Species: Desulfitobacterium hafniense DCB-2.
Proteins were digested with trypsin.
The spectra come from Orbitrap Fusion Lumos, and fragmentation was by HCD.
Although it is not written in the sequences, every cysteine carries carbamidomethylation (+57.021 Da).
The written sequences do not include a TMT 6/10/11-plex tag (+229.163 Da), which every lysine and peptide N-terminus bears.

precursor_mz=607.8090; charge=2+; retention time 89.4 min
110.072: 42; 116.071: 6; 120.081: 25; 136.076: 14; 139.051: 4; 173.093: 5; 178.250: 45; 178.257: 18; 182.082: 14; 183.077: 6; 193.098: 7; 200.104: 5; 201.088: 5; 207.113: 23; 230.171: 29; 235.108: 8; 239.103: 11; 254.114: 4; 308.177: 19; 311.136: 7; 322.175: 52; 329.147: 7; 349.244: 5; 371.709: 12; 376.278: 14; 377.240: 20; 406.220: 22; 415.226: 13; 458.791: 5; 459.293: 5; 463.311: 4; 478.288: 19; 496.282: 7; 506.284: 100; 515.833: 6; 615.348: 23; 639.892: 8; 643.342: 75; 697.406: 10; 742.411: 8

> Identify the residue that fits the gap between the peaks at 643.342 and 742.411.
Subtraction gives 99.069, which matches the residue mass of valine (V) (99.068).

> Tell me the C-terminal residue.
Tyrosine, i.e. Y.

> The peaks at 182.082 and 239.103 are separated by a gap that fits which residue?
Peak-to-peak difference 57.021; matches glycine (G), residue mass 57.021.

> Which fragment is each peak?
{"y1+ +Y": 182.082, "y2+ +G": 239.103, "b1+ +F": 377.240, "b2+ +E": 506.284, "b3+ +H": 643.342, "b4+ +V": 742.411, "b4++": 371.709, "b5++ +S": 415.226, "b5-H2O++": 406.220, "a1+": 349.244, "a2+": 478.288, "a3+": 615.348, "internal-SF-CO": 207.113, "internal-SF": 235.108, "H immonium": 110.072, "F immonium": 120.081, "Y immonium": 136.076, "tag ion": 230.171}

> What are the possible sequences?
FEHVSFGY
Chance of being right: 99%

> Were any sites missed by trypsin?
There are none.

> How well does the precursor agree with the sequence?
Referenced to the computed m/z of 607.8058, the error is +5.3 ppm.